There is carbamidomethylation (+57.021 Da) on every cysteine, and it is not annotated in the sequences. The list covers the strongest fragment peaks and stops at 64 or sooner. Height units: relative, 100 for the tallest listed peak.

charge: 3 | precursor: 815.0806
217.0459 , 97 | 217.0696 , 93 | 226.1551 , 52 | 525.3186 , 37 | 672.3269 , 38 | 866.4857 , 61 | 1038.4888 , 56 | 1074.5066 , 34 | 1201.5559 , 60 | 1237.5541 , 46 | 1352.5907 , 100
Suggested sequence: RLPSAVNQPKDYSSIDAAPEER
How sure: 0.90
Modifications: none
Chemical formula: C104H167N31O37
Theoretical neutral mass: 2442.2139 Da
Error: +2.5 ppm
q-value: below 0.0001
Source protein: Elongation factor Tu (tuf, P72483)
Residues: 39-60
Organism: Streptococcus mutans
Precursor neutral mass: 2442.220 Da
Peak labels:
217.0459 , 97 <?> | 217.0696 , 93 <?> | 226.1551 , 52 <internal PK> | 525.3186 , 37 <b5+> | 672.3269 , 38 <y6+> | 866.4857 , 61 <b8+> | 1038.4888 , 56 <?> | 1074.5066 , 34 <y10+> | 1201.5559 , 60 <?> | 1237.5541 , 46 <y11+> | 1352.5907 , 100 <y12+>

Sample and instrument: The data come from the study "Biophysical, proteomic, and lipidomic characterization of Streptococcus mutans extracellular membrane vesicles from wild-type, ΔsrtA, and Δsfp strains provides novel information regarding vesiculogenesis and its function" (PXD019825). In terms of species, the sample is from Streptococcus mutans serotype C. The sample: material: cytoplasmic membrane; medium: Terleckyj defined medium; genotype: sfp deletion. The protease here was trypsin. The data come from Q Exactive HF.